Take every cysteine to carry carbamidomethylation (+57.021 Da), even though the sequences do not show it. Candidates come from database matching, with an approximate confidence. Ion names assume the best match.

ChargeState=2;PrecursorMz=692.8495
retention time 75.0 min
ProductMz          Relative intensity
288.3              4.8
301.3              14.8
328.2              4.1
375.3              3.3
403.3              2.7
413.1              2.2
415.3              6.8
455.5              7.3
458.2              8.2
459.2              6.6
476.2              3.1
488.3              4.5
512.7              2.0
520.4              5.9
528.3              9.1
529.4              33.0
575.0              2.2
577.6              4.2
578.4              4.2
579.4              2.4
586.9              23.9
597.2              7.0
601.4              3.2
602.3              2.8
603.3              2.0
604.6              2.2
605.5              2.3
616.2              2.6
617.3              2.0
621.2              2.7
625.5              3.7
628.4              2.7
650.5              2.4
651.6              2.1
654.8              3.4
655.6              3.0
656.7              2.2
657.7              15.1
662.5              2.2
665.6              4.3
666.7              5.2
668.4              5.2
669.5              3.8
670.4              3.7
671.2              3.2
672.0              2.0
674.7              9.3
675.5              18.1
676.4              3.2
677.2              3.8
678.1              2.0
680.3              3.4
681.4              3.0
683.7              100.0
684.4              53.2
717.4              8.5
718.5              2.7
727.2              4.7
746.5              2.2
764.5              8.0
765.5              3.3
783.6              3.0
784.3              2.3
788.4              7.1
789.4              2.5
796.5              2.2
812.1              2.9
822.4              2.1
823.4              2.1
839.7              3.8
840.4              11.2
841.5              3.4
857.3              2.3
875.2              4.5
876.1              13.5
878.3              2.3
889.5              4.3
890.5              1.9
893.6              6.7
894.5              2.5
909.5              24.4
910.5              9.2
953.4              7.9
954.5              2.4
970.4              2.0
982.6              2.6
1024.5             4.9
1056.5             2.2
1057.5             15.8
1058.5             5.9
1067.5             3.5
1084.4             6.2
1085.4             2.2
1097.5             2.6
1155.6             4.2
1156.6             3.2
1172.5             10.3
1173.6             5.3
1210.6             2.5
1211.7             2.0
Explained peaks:
y3: 301.3
y4: 415.3
b4-H2O: 458.2
b4: 476.2
y5: 528.3
prec-H2O++: 683.7
b8-NH3: 840.4
b8-NH3 13C: 841.5
b8: 857.3
y9: 909.5
y9 13C: 910.5
b9: 970.4
y10: 1024.5
b10-NH3: 1067.5
b10: 1084.4
b10 13C: 1085.4
y11: 1155.6
y11 13C: 1156.6
Putative IDs:
1. QTMDPNGILNPGK, 0.99
Modifications: none
Formula: C58H97N17O20S
Monoisotopic mass: 1383.6816 Da
Mass error: +2.0 ppm
Intensity explained: 33%
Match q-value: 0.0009
Precursor neutral mass: 1383.684 Da

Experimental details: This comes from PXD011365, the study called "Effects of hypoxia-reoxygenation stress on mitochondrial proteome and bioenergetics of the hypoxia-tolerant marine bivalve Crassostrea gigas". Sample from Magallana gigas. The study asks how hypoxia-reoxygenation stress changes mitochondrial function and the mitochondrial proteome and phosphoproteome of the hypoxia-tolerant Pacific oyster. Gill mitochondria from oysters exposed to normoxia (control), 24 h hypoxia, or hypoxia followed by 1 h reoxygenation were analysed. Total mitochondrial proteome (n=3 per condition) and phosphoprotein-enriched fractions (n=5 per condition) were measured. Gill mitochondria isolated; total proteins separated by 1D PAGE and in-gel trypsin digested (LTQ Orbitrap Classic), or phosphoproteins enriched with Pro-Q Diamond, short 1D PAGE cleanup, in-gel digestion, StageTips; C18 nanoLC, data-dependent CID MS/MS on LTQ Orbitrap Velos. Sample conditions: material: gill mitochondria; extract: phosphoprotein-enriched mitochondrial proteins. Protease: trypsin. Fragmentation used: CID. Fragment m/z values are accurate only to about 0.5.